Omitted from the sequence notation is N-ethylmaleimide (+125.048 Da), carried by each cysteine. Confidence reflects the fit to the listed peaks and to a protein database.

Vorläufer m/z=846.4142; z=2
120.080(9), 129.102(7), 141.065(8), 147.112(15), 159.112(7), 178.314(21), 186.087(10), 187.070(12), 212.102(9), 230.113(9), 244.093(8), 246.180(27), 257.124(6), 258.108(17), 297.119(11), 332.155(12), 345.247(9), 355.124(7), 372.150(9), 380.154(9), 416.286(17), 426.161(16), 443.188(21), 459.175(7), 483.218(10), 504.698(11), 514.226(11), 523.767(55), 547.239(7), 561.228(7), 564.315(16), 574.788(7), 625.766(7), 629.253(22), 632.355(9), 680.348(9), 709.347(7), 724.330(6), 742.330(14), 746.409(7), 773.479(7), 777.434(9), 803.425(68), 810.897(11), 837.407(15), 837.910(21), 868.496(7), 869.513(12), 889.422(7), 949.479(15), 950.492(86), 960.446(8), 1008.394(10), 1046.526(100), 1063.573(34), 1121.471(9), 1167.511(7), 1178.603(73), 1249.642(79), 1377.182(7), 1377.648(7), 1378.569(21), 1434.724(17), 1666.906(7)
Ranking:
1) AN[Deamidated]AGQADLFGNTDAVVK (good, 95%)
Modifications: deamidation on N2 | Theoretical neutral mass: 1690.8162 Da | Explained intensity: 61% | Backbone bonds with an ion: 14 of 16 | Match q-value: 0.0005 | Neutral mass: 1690.814 Da
Assigned peaks: [(950.492, "y9"), (1249.642, "y12"), (1178.603, "y11"), (803.425, "y8"), (1063.573, "y10"), (246.180, "y2"), (629.253, "b7"), (443.188, "b5"), (837.910, "p-NH3^2"), (258.108, "b3"), (1434.724, "y14"), (416.286, "y4"), (426.161, "b5-NH3"), (147.112, "y1"), (837.407, "p-H2O^2"), (742.330, "b8"), (187.070, "b2"), (810.897, "y16^2"), (514.226, "b6"), (297.119, "b4-H2O"), (186.087, "int(GQ)"), (345.247, "y3"), (680.348, "y13-H2O^2"), (230.113, "a3"), (372.150, "int(N[Deamidated]AGQ)"), (632.355, "y6"), (120.080, "imm(F)"), (244.093, "int(N[Deamidated]AG)"), (746.409, "y7"), (709.347, "y14-NH3^2"), (129.102, "y1-H2O"), (257.124, "int(AGQ)"), (724.330, "b8-H2O")]

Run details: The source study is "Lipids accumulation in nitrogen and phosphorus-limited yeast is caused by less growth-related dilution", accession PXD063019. Species listed for the study: Yarrowia lipolytica and Rhodotorula toruloides. The proteins had been digested by trypsin. The experiment used HCD for fragmentation.